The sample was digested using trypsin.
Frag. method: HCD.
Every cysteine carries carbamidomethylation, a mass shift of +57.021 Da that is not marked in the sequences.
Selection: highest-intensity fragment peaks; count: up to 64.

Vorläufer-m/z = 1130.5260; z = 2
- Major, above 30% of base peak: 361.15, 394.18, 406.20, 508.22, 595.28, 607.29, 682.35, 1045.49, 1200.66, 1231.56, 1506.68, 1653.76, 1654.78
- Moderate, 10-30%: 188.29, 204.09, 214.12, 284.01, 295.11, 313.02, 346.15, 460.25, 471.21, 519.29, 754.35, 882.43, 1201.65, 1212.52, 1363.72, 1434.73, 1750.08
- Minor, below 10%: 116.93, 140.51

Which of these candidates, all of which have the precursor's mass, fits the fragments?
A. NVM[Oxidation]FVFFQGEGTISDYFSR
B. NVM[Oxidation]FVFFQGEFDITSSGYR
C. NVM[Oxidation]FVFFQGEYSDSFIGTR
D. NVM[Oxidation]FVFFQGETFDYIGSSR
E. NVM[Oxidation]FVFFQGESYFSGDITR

Best fit: D

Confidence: 99%
Fragment ions: 214.12 [b2] | 295.11 [int(M[Oxidation]F)] | 361.15 [b3] | 394.18 [int(VM[Oxidation]F)] | 406.20 [y4] | 508.22 [b4] | 519.29 [y5] | 607.29 [b5] | 682.35 [y6] | 754.35 [b6] | 1045.49 [y9] | 1231.56 [y11] | 1506.68 [y13] | 1653.76 [y14]